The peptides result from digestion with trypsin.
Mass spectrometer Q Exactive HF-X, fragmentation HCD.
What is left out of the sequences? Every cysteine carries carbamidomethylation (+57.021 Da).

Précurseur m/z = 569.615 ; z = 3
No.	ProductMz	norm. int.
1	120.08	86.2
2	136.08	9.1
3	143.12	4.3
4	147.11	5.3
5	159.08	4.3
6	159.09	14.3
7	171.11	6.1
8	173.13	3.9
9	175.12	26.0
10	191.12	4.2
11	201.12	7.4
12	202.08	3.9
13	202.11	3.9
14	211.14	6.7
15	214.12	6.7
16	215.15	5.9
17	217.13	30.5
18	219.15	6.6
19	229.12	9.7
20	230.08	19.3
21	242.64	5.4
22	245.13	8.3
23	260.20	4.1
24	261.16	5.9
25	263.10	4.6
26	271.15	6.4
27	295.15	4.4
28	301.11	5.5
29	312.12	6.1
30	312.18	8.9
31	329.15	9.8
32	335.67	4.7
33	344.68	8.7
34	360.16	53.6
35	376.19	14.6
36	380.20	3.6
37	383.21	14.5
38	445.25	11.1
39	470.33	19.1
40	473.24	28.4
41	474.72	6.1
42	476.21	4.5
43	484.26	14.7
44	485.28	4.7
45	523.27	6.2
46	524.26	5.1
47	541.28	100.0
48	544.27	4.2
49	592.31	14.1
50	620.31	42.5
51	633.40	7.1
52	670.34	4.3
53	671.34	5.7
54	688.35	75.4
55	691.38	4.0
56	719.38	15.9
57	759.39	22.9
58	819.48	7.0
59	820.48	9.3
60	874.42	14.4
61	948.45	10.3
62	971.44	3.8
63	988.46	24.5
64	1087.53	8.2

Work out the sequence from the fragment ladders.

Precursor record: m/z 569.615 | charge 3+ | neutral mass 1705.823 Da.

y series, read from the C-terminus, starting from water plus a proton (19.018):
y1 175.12: +156.10 = R
y2 312.18: +137.06 = H
y3 383.21: +71.03 = A
y4 484.26: +101.05 = T
y5 541.28: +57.02 = G
y6 688.35: +147.07 = F
y7 759.39: +71.04 = A
y8 874.42: +115.03 = D
y9 988.46: +114.04 = N
y10 1087.53: +99.07 = V
Taking the last y ion from MH+ leaves 619.30 = an unread stretch

b series, N-terminal residue first, counted from a proton (1.007):
b2 245.13: +244.12 = maybe F + P, or L/I + M; order not shown
b3 360.16: +115.03 = D
b4 473.24: +113.08 = L/I
b5 620.31: +147.07 = F
b6 719.38: +99.07 = V
b8 948.45: +229.07 = maybe D + N; order not shown

Together the steps give [244.12]DLFVNDAFGTAHR, with each open stretch written as its mass. Mass does not tell L from I, so L stands for either.

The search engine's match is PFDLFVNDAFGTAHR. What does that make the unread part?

PF accounts for the 244.12 gap (calc. 244.121).
The peptide's calculated mass is 1705.821 Da.

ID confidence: 99%
Peak identities:
175.12	y1
312.18	y2
383.21	y3
484.26	y4
242.64	y4++
541.28	y5
271.15	y5++
688.35	y6
344.68	y6++
759.39	y7
380.20	y7++
874.42	y8
988.46	y9
1087.53	y10
544.27	y10++
245.13	b2
360.16	b3
473.24	b4
620.31	b5
719.38	b6
948.45	b8
295.15	y2-NH3
523.27	y5-H2O
670.34	y6-H2O
335.67	y6-H2O++
971.44	y9-NH3
217.13	a2
445.25	a4
592.31	a5
691.38	a6
159.08	int(GT)
201.12	int(DL-CO)
202.08	int(ND-CO)
214.12	int(VN)
229.12	int(DL)
230.08	int(ND)
261.16	int(LF)
263.10	int(FD)
301.11	int(NDA)
329.15	int(VND)
376.19	int(FDL)
120.08	Imm-F